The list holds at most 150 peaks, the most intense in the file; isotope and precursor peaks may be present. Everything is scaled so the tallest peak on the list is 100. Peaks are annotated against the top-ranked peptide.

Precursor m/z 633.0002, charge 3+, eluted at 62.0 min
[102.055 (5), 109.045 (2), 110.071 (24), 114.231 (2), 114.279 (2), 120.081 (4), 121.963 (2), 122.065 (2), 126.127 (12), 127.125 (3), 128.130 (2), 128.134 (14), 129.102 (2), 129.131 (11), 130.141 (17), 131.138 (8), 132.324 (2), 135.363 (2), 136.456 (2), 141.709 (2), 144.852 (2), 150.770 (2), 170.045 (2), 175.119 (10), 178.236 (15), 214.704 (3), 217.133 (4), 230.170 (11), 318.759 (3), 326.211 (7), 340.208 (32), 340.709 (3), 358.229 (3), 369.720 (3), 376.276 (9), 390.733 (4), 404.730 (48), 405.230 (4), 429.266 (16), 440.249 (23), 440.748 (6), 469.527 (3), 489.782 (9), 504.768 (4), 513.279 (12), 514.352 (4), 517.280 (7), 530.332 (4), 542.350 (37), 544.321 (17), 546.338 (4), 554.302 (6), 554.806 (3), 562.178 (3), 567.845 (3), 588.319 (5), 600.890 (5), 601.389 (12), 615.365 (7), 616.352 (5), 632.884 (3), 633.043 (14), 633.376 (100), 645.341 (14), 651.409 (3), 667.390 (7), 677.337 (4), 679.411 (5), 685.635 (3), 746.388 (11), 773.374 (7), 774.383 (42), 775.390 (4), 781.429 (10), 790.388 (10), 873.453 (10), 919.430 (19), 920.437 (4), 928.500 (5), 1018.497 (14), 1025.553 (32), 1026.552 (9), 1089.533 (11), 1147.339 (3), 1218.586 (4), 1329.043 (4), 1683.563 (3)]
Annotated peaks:
  102.055 imm. E
  110.071 imm. H
  126.127 reporter ion
  127.125 reporter ion
  128.130 reporter ion
  128.134 reporter ion
  129.131 reporter ion
  130.141 reporter ion
  131.138 reporter ion
  175.119 y1
  230.170 intact tag
  340.208 b4²⁺
  340.709 b4²⁺ isotope
  358.229 b1
  404.730 b5²⁺
  405.230 b5²⁺ isotope
  429.266 b2
  440.249 b6²⁺
  440.748 b6²⁺ isotope
  489.782 b7²⁺
  514.352 a3
  542.350 b3
  544.321 y5
  554.302 b8²⁺
  554.806 b8²⁺ isotope
  677.337 b10²⁺
  679.411 b4
  790.388 y7
  919.430 y8
  920.437 y8 isotope
  1018.497 y9
  1089.533 y10
  1218.586 y11
Peptide matches:
1. [+229.1629]-QALHEAVEMDQAIGR (confidence 0.99)
Elemental formula: C77[13C]4H134N23[15N]O26S | Monoisotopic mass: 1895.9726 Da | Mass error: +3.2 ppm | Cleavages seen: 10 of 14 | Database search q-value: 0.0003 | Species: Felis catus

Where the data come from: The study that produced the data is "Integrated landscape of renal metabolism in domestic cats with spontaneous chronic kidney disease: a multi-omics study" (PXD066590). The analysed material came from Felis catus. Sample conditions: material: kidney medulla. Proteins were digested with trypsin. Tandem mass spectra were obtained on Orbitrap Fusion Lumos.